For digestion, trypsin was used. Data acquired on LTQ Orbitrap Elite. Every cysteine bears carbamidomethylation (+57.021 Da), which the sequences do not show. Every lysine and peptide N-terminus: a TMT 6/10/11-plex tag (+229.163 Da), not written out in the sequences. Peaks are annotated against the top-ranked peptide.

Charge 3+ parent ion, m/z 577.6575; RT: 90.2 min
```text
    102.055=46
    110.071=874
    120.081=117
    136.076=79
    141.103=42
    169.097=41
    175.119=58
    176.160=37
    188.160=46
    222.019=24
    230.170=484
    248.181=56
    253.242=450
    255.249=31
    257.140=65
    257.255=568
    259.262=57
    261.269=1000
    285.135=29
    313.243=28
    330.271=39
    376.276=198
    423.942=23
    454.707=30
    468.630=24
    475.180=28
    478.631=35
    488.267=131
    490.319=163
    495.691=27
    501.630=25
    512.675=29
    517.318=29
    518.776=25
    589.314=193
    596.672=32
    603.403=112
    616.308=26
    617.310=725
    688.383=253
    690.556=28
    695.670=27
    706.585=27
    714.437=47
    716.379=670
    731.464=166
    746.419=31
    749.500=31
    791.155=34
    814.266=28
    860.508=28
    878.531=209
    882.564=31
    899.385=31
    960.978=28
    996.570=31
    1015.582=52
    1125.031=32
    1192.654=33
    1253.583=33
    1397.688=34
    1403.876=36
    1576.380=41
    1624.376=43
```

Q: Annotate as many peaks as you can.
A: 376.276 = y1 +K, 490.319 = y2 +N, 603.403 = y3 +L, 731.464 = y4 +Q, 878.531 = y5 +F, 1015.582 = y6 +H, 488.267 = b3 +GSN, 617.310 = b4 +E, 716.379 = b5 +V, 714.437 = y4-NH3, 589.314 = a4, 688.383 = a5, 257.140 = int HF-CO, 285.135 = int HF, 102.055 = imm E, 110.071 = imm H, 120.081 = imm F, 230.170 = whole tag

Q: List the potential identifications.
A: GSNEVHFQLNK (confidence 0.99)

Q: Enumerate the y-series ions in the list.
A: y1, y2, y3, y4, y5 and y6.

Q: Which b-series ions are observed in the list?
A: b3, b4 and b5.

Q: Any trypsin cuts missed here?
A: Missed cleavages: none.

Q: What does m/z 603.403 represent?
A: m/z 603.403 is y3: the last 3 residues (LNK), charge 1+.